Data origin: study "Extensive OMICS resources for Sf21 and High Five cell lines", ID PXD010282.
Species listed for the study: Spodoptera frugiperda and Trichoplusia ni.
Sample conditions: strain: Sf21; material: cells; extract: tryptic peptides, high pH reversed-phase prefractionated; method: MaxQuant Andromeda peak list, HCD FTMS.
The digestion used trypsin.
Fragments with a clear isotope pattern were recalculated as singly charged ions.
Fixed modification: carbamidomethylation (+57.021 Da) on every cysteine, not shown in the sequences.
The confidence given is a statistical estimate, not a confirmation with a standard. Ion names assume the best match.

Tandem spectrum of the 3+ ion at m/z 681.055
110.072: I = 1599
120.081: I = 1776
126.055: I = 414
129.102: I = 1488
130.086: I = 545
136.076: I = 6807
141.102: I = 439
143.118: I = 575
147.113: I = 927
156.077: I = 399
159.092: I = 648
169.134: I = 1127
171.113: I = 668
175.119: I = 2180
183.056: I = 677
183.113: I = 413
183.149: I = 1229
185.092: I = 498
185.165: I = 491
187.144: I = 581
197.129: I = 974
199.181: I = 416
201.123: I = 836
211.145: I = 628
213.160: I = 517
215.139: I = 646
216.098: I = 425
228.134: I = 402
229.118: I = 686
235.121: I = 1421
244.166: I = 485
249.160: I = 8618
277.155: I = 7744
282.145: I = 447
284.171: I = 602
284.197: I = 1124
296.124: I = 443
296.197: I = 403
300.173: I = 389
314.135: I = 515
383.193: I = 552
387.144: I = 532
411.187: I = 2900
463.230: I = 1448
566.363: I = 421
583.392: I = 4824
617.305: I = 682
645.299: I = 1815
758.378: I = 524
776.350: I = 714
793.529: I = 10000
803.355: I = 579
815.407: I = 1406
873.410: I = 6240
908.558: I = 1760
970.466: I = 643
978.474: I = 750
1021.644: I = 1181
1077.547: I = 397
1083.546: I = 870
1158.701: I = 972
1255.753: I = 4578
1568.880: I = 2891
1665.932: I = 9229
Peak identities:
m/z 175.119: y1+
m/z 583.392: y5+
m/z 793.529: y7+
m/z 908.558: y8+
m/z 1021.644: y9+
m/z 1158.701: y10+
m/z 1255.753: y11+
m/z 1568.880: y14+
m/z 1665.932: y15+
m/z 277.155: b2+
m/z 566.363: y5-NH3+
m/z 249.160: a2+
m/z 169.134: int. VP-CO
m/z 183.149: int. PI-CO
m/z 185.092: int. PS
m/z 185.165: int. VI-CO
m/z 197.129: int. VP
m/z 201.123: int. LD-CO
m/z 211.145: int. PI
m/z 213.160: int. VI
m/z 229.118: int. LD
m/z 235.121: int. PH
m/z 282.145: int. PPS
m/z 296.124: int. PSE-H2O
m/z 296.197: int. PVV
m/z 314.135: int. PSE
m/z 411.187: int. PPSE
m/z 463.230: int. PHLD
m/z 645.299: int. PPSEPH
m/z 110.072: H immonium
m/z 136.076: Y immonium
Candidate: LYVPPSEPHLDPIPVVIR (0.99)
Monoisotopic mass: 2040.1408 Da; Bond coverage: 10 of 17; Measured neutral mass: 2040.143 Da; Order not fixed by the main ion series: L1-Y2, P5-E7, P12-I13, P14-I17